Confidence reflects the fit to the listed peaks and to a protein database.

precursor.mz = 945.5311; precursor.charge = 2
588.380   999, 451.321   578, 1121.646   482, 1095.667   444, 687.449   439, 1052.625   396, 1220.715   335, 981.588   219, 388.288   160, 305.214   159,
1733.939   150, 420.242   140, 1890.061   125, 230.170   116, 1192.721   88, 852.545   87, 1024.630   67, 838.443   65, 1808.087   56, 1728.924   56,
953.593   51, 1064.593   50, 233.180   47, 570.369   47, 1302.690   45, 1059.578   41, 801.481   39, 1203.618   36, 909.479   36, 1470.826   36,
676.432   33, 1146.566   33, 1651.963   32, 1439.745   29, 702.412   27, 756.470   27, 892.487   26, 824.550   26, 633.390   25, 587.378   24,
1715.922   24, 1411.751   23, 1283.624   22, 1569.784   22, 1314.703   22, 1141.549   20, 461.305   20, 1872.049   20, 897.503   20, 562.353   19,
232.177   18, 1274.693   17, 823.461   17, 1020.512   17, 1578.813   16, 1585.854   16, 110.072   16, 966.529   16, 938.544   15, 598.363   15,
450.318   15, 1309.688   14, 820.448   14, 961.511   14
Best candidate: [TMTpro]-DK[TMTpro]EAC[Trioxidation]VHK[TMTpro]
Estimated probability: 90%
PTMs: a TMTpro tag on the N-terminus, a TMTpro tag on K2, trioxidation on C5 and a TMTpro tag on K8; Intensity explained: 59%; Bond coverage: 7 of 7; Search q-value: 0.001; From protein: Serotransferrin (TF, P02787); Taxon: Homo sapiens; Precursor neutral mass: 1889.048 Da; Stretches of unproven order: none
Labelled peaks: 451.321 = y1 +K[TMTpro]; 588.380 = y2 +H; 687.449 = y3 +V; 838.443 = y4 +C[Trioxidation]; 909.479 = y5 +A; 1470.826 = y7 +K[TMTpro]E; 420.242 = b1 +[TMTpro]-D; 852.545 = b2 +K[TMTpro]; 981.588 = b3 +E; 1052.625 = b4 +A; 1203.618 = b5 +C[Trioxidation]; 1302.690 = b6 +V; 1439.745 = b7 +H; 570.369 = y2-H2O; 1020.512 = y6-H2O; 824.550 = a2; 953.593 = a3; 1024.630 = a4; 1274.693 = a6; 1411.751 = a7; 1890.061 = parent; 562.353 = internal-K[TMTpro]E; 633.390 = internal-K[TMTpro]EA; 110.072 = immonium H; 305.214 = tag ion

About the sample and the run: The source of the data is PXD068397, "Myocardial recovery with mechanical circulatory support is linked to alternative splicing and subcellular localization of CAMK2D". The sample was obtained from Homo sapiens. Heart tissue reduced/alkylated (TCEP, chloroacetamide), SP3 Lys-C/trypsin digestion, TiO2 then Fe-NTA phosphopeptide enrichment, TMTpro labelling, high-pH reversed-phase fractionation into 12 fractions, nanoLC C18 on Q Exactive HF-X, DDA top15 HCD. Digestion of the proteins employed trypsin. MS instrument: Q Exactive HF-X. Charge deconvolution was applied to those fragments whose charge was readable.